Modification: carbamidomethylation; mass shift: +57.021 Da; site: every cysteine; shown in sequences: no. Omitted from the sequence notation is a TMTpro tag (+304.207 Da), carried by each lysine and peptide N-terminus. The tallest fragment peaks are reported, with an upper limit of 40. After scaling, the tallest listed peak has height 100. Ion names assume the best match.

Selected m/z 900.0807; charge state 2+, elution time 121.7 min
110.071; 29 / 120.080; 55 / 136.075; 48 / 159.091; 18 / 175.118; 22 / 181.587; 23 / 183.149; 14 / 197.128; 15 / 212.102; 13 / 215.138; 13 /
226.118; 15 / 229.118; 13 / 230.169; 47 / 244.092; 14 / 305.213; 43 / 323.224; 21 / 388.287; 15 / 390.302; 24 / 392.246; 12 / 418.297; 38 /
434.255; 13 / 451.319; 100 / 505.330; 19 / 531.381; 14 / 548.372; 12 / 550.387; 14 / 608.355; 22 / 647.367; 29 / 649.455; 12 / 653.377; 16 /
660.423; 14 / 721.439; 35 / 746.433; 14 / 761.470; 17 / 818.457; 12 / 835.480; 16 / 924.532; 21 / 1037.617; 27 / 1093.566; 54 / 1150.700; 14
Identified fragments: 451.319 [y1] | 136.075 [imm Y] | 305.213 [intact tag] | 418.297 [b1] | 1037.617 [b6] | 390.302 [a1] | 924.532 [b5] | 761.470 [b4] | 660.423 [b3] | 1150.700 [b7] | 531.381 [b2] | 550.387 [y2] | 649.455 [y3]
Peptide candidates:
- LLETYLIVVK | 0.99
Monoisotopic mass: 1798.1465 Da; Precursor error: +0.2 ppm; Source protein: Small subunit processome component 20 homolog (Utp20, Q5XG71); Residues: 322-331; Protein's organism: Mus musculus; Stretches of unproven order: none
Looks chimeric with: TTTLNEELGQVEYIFSDK (3+), giving 608.355 [b3] | 653.377 [y3] | 721.439 [b4] | 835.480 [b5] | 1093.566 [b7]

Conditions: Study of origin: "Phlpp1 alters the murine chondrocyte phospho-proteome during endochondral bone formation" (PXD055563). Taxonomy: Mus musculus. The sample: material: chondrocytes; extract: total protein (unenriched); fraction: 11. Proteolytic enzyme: trypsin. Spectra were acquired on Orbitrap Fusion Lumos.